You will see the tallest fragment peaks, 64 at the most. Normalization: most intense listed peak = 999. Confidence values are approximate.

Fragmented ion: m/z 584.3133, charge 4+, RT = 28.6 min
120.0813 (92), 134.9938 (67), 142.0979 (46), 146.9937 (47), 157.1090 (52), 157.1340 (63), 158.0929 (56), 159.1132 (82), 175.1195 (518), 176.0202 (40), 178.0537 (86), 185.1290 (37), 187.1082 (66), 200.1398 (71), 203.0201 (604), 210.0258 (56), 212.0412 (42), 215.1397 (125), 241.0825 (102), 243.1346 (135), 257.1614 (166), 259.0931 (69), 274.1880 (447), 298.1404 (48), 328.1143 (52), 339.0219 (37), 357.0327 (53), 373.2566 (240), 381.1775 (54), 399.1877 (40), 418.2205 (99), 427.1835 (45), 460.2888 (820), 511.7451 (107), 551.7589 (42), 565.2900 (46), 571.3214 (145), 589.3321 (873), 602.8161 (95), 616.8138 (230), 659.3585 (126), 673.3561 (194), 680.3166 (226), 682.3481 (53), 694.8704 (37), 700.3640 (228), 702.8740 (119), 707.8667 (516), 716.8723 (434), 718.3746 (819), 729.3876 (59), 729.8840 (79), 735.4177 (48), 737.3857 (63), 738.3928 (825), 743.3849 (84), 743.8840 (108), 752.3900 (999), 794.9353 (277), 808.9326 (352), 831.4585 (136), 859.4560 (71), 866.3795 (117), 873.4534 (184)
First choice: RFNFDADRPLLSALEESVVR
Match probability: 99%
Runners-up: nothing close
Modifications: none
Matched intensity: 74%
Bonds covered: 15 of 19
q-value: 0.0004
Protein match: Nonsense-mediated mRNA decay factor SMG5 (Smg5, Q6ZPY2)
Organism: Mus musculus
Residues whose order the peaks leave open: R1-N3, A6-D7, P9-L10
Peak identities:
b(13)^2+ 752.3900
y(5) 589.3321
y(4) 460.2888
y(6) 718.3746
y(1) 175.1195
b(12)-H2O^2+ 707.8667
y(2) 274.1880
b(12)^2+ 716.8723
b(14)^2+ 808.9326
y(3) 373.2566
b(10)^2+ 616.8138
y(6)-H2O 700.3640
b(5) 680.3166
b(11)^2+ 673.3561
b(15)^2+ 873.4534
y(2)-NH3 257.1614
y(5)-H2O 571.3214
y(7) 831.4585
int. LE 243.1346
int. LE-CO 215.1397
b(7) 866.3795
b(13)-NH3^2+ 743.8840
b(8)^2+ 511.7451
int. EE-H2O 241.0825
b(3) 418.2205
imm(F) 120.0813
b(13)-H2O^2+ 743.3849
int. SV-CO 159.1132
int. EE 259.0931
int. SV 187.1082
int. AL-CO 157.1340
y(1)-NH3 158.0929
y(1)-H2O 157.1090
b(4) 565.2900
b(9)-NH3^2+ 551.7589
int. AL 185.1290

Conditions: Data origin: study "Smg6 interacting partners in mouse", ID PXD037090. Sampled organism(s): Mus musculus. Conditions of this sample: material: testis lysate; treatment: immunoprecipitation with anti-SMG7. Protein digestion was performed with trypsin. Instrument used: LTQ Orbitrap Elite. Fragmentation used: HCD.